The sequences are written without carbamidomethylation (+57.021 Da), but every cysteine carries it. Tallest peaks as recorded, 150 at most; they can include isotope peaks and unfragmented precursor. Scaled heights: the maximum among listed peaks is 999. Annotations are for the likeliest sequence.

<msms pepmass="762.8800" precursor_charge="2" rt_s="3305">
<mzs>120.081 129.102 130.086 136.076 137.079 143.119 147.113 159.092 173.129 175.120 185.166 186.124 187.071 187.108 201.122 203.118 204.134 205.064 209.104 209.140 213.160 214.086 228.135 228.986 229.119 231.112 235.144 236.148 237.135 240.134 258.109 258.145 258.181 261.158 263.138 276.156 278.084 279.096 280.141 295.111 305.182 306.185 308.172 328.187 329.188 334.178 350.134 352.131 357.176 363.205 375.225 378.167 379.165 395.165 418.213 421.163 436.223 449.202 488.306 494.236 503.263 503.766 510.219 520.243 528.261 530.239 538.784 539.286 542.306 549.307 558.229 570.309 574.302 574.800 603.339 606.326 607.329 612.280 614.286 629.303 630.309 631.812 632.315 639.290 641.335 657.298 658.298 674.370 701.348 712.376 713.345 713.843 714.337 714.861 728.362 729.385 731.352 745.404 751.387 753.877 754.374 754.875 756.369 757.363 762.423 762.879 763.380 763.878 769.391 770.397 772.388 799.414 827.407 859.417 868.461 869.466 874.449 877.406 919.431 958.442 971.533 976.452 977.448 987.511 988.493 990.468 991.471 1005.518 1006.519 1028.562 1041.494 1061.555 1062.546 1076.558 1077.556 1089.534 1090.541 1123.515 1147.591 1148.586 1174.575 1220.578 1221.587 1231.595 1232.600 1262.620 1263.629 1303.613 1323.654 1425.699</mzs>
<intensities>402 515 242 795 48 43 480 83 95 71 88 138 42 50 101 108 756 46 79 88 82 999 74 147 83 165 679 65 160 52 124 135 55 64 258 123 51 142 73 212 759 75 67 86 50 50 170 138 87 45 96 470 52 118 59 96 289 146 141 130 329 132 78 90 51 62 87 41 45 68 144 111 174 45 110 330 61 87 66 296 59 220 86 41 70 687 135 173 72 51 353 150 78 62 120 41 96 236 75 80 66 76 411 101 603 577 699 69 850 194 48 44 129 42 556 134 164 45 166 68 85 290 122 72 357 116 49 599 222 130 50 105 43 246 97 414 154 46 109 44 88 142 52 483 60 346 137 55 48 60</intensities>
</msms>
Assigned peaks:
147.11: y1
204.13: y2
305.18: y3
436.22: y4
549.31: y5
606.33: y6
769.39: y7
868.46: y8
1005.52: y9
503.26: y9++
1076.56: y10
538.78: y10++
1147.59: y11
574.30: y11++
1262.62: y12
631.81: y12++
713.35: y13++
263.14: b2
378.17: b3
449.20: b4
520.24: b5
657.30: b6
756.37: b7
919.43: b8
976.45: b9
1089.53: b10
1220.58: b11
129.10: y1-H2O
130.09: y1-NH3
186.12: y2-H2O
187.11: y2-NH3
418.21: y4-H2O
751.39: y7-H2O
987.51: y9-H2O
988.49: y9-NH3
639.29: b6-H2O
958.44: b9-H2O
1303.61: b12-H2O
235.14: a2
629.30: a6
753.88: parent-H2O++
762.88: parent++
187.07: DA internal
209.10: AH internal
209.14: HV-CO internal
237.14: HV internal
258.11: DAA internal
279.10: YD internal
280.14: AAH internal
308.17: AHV internal
334.18: YGL internal
350.13: YDA internal
395.17: DAAH internal
136.08: imm. Y
137.08: imm. Y M+1
236.15: a2 M+1
306.19: y3 M+1
503.77: y9++ M+1
539.29: y10++ M+1
574.80: y11++ M+1
607.33: y6 M+1
630.31: a6 M+1
632.32: y12++ M+1
658.30: b6 M+1
713.84: y13++ M+1
754.37: parent-H2O++ M+1
754.88: parent-H2O++ M+2
763.38: parent++ M+1
763.88: parent++ M+2
770.40: y7 M+1
869.47: y8 M+1
977.45: b9 M+1
1006.52: y9 M+1
1077.56: y10 M+1
1090.54: b10 M+1
1148.59: y11 M+1
1221.59: b11 M+1
1263.63: y12 M+1
Peptide call: VYDAAHVYGLMTGK - 0.99
Explained intensity: 68% | Bonds covered: 13 of 13 | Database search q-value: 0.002 | Observed mass: 1523.745 Da | Specificity: one end was not made by the enzyme

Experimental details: Sample conditions: organism: Metallosphaera javensis and Candidatus Micrarchaeota ARM-1; material: whole cells; treatment: co-culture with symbiont ARM-1. Digested with trypsin. The instrument was Orbitrap Exploris 480, and the fragmentation method was HCD.